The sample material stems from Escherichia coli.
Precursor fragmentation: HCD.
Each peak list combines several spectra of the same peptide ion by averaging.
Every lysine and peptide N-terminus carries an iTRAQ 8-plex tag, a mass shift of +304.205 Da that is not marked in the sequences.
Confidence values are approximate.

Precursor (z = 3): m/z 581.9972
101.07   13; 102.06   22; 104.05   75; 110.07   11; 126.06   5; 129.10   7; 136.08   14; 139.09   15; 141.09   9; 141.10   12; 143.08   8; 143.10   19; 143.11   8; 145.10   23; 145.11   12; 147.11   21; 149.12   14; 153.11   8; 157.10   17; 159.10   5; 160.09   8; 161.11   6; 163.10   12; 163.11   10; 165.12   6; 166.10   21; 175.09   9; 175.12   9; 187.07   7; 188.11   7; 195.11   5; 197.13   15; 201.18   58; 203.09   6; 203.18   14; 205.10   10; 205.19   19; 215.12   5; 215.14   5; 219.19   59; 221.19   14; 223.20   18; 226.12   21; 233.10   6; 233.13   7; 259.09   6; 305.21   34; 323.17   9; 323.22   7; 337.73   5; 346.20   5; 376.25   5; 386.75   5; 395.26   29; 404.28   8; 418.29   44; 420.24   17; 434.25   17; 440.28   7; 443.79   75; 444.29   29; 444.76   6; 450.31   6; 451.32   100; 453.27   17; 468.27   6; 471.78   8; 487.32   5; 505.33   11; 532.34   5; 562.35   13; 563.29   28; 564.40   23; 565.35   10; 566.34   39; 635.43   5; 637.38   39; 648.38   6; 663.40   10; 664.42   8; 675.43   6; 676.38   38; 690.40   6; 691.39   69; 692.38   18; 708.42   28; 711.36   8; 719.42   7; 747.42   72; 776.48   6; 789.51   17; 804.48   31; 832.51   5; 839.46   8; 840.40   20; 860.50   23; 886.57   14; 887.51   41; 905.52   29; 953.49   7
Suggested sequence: LSGELTMAADK
Assignment confidence: 0.99
Lower-ranked matches: none
PTMs: only the fixed ones
Formula: C61[13C]14H130N18[15N]2O24S
Cleavages seen: 10 of 10
Source protein: NAD-dependent dihydropyrimidine dehydrogenase subunit PreT (preT, P76440)
Organism: Escherichia coli
Assigned peaks: y1 451.32; Imm-M 104.05; b4 691.39; b1 418.29; b6-H2O 887.51; y2 566.34; y3 637.38; tag ion 305.21; b5 804.48; b6 905.52; y4 708.42; Imm-E 102.06; b3 562.35; b2 505.33; a4 663.40; y5 839.46; a5 776.48; y4-NH3++ 346.20; b2-H2O 487.32